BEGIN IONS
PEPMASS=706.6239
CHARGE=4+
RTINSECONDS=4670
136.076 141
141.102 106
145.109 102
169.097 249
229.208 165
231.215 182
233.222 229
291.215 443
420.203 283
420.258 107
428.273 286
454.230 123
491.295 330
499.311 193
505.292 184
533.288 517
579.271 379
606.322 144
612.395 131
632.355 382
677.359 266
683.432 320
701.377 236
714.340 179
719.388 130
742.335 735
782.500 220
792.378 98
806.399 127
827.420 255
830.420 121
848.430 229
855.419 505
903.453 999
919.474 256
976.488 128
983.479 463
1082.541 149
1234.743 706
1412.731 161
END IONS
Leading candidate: (+144.10)-SMGIVSEAGC(+57.02)PAVADPGANLVALAHK(+144.10)
Conf.: 99%
Modified residues: an iTRAQ 4-plex tag on the N-terminus, carbamidomethylation on C10 and an iTRAQ 4-plex tag on K26
Chemical formula: C116[13C]6H203N33[15N]2O37S2
Calculated mass: 2822.4663 Da
Precursor mass error: +0.1 ppm
Cleavages seen: 14 of 25
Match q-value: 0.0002
Order not shown by the fragments: S1-G3, C10-D15, P16-L20
Marked peaks: y1 at 291.215, y2 at 428.273, y3 at 499.311, y4 at 612.395, y5 at 683.432, y6 at 782.500, y11 at 1234.743, b3 at 420.203, b4 at 533.288, b5 at 632.355, b6 at 719.388, b7 at 848.430, b8 at 919.474, b9 at 976.488, b6-H2O at 701.377, b7-H2O at 830.420, a4 at 505.292, int PA-CO at 141.102, int PA at 169.097, int PAVAD at 454.230, intact tag at 145.109
Another precursor seems to contribute: (+144.10)-WTM(+15.99)YIQVMPEADAEK(+144.10) (3+, m/z 706.02): y2 at 420.258, y3 at 491.295, b3 at 579.271, y4 at 606.322, y5 at 677.359, b4 at 742.335, y6 at 806.399, b5 at 855.419, y7 at 903.453, b6 at 983.479, b7 at 1082.541

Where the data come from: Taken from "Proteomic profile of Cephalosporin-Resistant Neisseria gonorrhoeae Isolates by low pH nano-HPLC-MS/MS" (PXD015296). The analysed material came from Neisseria gonorrhoeae. Sample conditions: material: cells; medium: GC agar; time: 20 h growth; extract: whole-cell lysate, tryptic peptides; itraq channels: reference strain ATCC 49226 (114) and three cephalosporin-resistant clinical isolates (115, 116, 117). Protein digestion was performed with trypsin. The data come from Q Exactive.